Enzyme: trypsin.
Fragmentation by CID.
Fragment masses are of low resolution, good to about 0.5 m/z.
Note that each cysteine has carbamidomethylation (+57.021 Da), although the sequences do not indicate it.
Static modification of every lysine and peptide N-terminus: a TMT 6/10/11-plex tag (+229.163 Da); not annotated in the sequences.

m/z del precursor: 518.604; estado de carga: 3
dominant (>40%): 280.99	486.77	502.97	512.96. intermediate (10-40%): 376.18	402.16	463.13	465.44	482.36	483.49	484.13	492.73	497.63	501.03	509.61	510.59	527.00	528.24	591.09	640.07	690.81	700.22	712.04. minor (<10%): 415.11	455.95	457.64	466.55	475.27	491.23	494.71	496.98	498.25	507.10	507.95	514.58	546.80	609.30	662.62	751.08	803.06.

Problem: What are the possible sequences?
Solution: CHLYCQSK
Conf.: very strong, 99%

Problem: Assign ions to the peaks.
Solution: y1 or y4^2 376.18, b4^2 402.16, y5^2 457.64, y2 463.13, b5^2 482.36, y6^2 514.58, b2 527.00, y3 591.09, b3 640.07, y4 751.08, b4 803.06